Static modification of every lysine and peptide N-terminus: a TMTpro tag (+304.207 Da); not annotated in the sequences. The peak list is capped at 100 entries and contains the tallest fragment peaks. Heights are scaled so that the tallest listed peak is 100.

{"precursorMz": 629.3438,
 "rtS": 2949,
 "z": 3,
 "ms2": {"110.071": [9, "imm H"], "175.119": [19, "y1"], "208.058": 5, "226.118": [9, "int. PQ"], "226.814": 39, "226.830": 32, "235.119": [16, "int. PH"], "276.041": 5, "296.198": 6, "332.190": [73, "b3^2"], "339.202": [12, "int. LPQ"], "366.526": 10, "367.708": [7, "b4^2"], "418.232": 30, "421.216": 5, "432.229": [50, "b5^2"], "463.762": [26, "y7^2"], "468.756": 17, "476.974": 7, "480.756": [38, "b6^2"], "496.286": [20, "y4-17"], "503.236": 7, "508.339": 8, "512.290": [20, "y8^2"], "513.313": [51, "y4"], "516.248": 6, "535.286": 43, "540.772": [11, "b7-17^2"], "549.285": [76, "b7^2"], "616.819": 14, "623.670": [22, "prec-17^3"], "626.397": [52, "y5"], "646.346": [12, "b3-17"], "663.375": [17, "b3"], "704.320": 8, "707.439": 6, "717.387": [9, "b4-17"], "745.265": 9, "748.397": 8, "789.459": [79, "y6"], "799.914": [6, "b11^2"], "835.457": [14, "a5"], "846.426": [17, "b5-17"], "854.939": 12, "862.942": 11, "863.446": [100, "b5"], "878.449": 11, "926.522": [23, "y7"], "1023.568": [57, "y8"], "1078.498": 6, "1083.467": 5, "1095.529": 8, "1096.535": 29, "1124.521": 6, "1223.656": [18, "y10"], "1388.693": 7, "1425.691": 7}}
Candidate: RSDAEPHYLPQLR, secure
PTMs: only the fixed ones
Elemental formula: C77[13C]7H133N23[15N]2O24
Share of listed intensity explained: 70%
Backbone bonds with an ion: 9 of 12
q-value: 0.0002
Neutral mass: 1885.010 Da
Order not shown by the fragments: R1-D3, P10-Q11

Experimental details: Digestion: trypsin. The measurements were made on Orbitrap Fusion Lumos.